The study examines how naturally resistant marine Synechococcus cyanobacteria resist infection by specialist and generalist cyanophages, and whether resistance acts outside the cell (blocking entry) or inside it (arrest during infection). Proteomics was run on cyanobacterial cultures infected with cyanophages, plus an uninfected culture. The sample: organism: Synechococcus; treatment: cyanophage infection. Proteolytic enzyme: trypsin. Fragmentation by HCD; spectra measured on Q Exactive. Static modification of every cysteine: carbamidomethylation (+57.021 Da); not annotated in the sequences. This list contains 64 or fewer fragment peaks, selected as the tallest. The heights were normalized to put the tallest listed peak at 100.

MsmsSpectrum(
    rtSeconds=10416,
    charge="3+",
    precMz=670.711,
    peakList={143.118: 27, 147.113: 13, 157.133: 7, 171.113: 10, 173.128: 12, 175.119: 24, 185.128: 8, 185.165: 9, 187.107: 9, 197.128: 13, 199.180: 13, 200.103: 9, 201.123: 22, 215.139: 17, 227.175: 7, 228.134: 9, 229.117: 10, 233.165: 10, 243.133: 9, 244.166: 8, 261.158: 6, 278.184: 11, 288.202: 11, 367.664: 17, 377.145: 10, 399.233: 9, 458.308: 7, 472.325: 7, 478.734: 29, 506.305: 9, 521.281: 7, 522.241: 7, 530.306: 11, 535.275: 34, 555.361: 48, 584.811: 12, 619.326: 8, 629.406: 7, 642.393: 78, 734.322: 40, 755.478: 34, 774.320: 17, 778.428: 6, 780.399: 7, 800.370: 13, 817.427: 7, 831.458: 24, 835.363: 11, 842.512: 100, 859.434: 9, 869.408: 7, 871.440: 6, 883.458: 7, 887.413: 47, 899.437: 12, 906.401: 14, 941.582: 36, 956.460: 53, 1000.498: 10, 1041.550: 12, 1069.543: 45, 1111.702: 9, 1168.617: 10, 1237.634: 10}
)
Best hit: ELRPGSCVGLVSISPGILR - 99%
Mods: only the fixed ones
Chemical formula: C87H152N26O26S
Cleavages seen: 13 of 18
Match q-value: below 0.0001
Measured neutral mass: 2009.111 Da
Peak assignments:
* 143.118 = internal GL-CO
* 171.113 = internal GL
* 173.128 = internal SI-CO
* 175.119 = y1
* 187.107 = internal VS
* 199.180 = internal IL-CO
* 201.123 = internal SI
* 215.139 = a2
* 227.175 = internal IL
* 243.133 = b2
* 278.184 = y5++
* 288.202 = y2
* 399.233 = b3
* 458.308 = y4
* 478.734 = b9++
* 535.275 = b10++
* 555.361 = y5
* 584.811 = b11++
* 619.326 = b12-H2O++
* 642.393 = y6
* 755.478 = y7
* 800.370 = b7
* 842.512 = y8
* 871.440 = a8
* 899.437 = b8
* 941.582 = y9
* 956.460 = b9
* 1041.550 = a10
* 1069.543 = b10
* 1168.617 = b11
* 1237.634 = b12-H2O